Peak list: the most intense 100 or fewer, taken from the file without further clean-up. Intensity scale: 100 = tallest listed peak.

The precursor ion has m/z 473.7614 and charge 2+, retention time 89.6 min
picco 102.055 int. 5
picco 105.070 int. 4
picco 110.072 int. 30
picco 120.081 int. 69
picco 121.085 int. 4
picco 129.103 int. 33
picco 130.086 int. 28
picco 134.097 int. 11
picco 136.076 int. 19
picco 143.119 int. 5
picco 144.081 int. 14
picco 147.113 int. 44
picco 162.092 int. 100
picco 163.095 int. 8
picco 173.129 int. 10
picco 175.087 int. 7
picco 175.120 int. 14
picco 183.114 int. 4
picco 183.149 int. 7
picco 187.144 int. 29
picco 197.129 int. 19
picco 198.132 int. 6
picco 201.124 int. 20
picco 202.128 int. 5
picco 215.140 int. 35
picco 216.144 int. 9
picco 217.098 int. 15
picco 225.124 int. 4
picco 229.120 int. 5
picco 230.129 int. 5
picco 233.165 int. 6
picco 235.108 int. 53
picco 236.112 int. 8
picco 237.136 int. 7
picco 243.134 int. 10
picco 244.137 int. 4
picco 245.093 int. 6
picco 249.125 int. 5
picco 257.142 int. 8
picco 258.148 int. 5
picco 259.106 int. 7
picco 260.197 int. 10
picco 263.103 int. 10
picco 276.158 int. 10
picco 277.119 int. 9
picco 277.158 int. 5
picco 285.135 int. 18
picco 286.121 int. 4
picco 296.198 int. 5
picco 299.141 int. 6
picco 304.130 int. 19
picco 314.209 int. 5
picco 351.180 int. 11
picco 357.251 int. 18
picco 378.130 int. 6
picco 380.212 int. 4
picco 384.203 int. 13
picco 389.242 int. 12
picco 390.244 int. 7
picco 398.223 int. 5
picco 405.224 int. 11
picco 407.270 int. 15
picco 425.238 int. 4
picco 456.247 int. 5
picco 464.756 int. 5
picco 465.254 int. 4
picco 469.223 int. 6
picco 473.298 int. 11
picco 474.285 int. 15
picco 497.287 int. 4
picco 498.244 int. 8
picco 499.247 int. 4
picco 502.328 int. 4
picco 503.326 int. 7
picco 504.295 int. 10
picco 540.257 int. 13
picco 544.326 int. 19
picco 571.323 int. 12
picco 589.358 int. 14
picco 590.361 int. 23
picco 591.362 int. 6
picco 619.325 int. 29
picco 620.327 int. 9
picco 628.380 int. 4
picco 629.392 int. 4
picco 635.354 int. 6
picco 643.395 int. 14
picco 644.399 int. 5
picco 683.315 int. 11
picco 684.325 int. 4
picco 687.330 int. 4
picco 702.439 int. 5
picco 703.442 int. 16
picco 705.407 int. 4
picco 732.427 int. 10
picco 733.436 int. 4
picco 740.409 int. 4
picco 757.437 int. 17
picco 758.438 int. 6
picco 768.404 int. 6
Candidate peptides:
1) [Acetyl]-FNVHFLK (prob. 85%)
Formula: C47H67N11O10
Intensity explained: 41%
Bond coverage: 6 of 6
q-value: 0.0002
Source protein: Multifunctional fusion protein (101741966, A0A8R1WLM8)
Residues: 172-178
Taxon: Bombyx mori
Observed mass: 945.508 Da
Order not fixed by the main ion series: none
Fragment ions:
110.07  immonium H
120.08  immonium F
121.09  immonium F 13C
129.10  y1-H2O
130.09  y1-NH3
147.11  y1
162.09  a1
163.10  a1 13C
260.20  y2
286.12  b2-H2O
304.13  b2
351.18  int NVH
384.20  int VHF
398.22  int HFL
407.27  y3
464.76  precursor-H2O++
465.25  precursor-H2O++ 13C
497.29  int VHFL
498.24  int NVHF
499.25  int NVHF 13C
540.26  b4
544.33  y4
643.40  y5
644.40  y5 13C
687.33  b5
740.41  y6-NH3
757.44  y6
758.44  y6 13C

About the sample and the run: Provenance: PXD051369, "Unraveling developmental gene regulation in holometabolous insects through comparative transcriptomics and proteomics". The sample was prepared from Bombyx mori. Experimental condition: material: whole animal; time: pupa, day 3 post-pupation; stage: pupa. Enzyme: trypsin. Instrument: Orbitrap Exploris 480; fragmentation: HCD.